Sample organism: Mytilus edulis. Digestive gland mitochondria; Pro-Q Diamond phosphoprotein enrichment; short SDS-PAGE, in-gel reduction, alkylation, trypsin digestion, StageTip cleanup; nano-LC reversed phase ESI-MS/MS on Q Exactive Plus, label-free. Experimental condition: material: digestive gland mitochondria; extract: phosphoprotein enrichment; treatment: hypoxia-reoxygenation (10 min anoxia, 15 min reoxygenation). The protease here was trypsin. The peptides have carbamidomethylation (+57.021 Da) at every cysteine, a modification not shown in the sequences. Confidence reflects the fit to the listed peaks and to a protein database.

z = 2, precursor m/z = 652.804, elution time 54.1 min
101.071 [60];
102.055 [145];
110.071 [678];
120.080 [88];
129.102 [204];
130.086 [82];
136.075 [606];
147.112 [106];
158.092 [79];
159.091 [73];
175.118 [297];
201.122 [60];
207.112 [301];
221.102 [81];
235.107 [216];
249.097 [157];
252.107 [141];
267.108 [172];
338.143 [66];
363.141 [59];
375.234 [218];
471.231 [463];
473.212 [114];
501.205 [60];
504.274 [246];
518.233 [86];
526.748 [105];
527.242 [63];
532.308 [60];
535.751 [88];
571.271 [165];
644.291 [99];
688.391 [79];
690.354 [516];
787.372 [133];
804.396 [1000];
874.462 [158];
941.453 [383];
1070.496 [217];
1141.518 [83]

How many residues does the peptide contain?
It contains 10 residues.

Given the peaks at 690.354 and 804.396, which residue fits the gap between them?
Delta = 114.042; match: asparagine (N) (residue mass 114.043).

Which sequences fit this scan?
YAEHNWESLR (prob. 0.99)

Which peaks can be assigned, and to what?
102.055 [imm(E)] | 110.071 [imm(H)] | 136.075 [imm(Y)] | 158.092 [y1-NH3] | 159.091 [imm(W)] | 175.118 [y1] | 201.122 [internal-SL] | 207.112 [a2] | 235.107 [b2] | 249.097 [internal-EH-H2O] | 252.107 [internal-HN] | 267.108 [internal-EH] | 338.143 [internal-AEH] | 375.234 [y3] | 471.231 [y7++] | 473.212 [a4] | 501.205 [b4] | 504.274 [y4] | 526.748 [y8-H2O++] | 527.242 [y8-NH3++] | 535.751 [y8++] | 571.271 [y9++] | 644.291 [precursor-NH3++] | 690.354 [y5] | 787.372 [y6-NH3] | 804.396 [y6] | 941.453 [y7] | 1070.496 [y8]

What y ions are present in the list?
y1, y3, y4, y5, y6, y7, y8 and y9.

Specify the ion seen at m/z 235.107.
The identity of the m/z 235.107 peak is b2: the first 2 residues (YA), charge 1+.